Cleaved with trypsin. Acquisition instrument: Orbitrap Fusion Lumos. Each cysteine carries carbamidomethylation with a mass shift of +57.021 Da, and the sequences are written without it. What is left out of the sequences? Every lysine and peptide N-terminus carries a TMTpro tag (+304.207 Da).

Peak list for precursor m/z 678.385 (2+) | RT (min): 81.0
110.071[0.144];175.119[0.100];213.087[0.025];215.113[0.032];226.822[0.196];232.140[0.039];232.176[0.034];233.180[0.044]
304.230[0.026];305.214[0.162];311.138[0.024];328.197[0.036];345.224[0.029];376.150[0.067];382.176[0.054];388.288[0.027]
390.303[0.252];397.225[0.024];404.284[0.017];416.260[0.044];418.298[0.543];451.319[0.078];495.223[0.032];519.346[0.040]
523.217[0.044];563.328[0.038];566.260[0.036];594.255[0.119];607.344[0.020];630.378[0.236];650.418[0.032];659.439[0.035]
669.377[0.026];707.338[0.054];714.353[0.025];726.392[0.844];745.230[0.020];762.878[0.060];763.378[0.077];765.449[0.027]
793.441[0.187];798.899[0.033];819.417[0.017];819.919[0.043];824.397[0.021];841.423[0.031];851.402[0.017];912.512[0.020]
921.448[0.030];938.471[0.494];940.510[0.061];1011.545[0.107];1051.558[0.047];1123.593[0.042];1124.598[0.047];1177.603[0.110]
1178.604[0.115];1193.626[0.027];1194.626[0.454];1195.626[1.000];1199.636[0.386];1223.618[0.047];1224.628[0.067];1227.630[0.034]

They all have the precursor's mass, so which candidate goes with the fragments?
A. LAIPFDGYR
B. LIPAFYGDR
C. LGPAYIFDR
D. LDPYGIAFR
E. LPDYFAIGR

LPDYFAIGR, choice E. b and y ion matches: 3 for A, 3 for B, 3 for C, 7 for D and 13 for E.

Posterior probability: 0.99
Identified fragments: y1 175.119 | internal PD 213.087 | y2-NH3 215.113 | y2 232.140 | cleaved tag 305.214 | internal YF 311.138 | y3-NH3 328.197 | y3 345.224 | internal PDY 376.150 | internal YFA 382.176 | a1 390.303 | y4 416.260 | b1 418.298 | internal PDYF 523.217 | y5 563.328 | internal PDYFA 594.255 | b3 630.378 | p-H2O++ 669.377 | internal PDYFAI 707.338 | y6 726.392 | a4 765.449 | b4 793.441 | y7-NH3 824.397 | y7 841.423 | a5 912.512 | y8-NH3 921.448 | y8 938.471 | b5 940.510 | b6 1011.545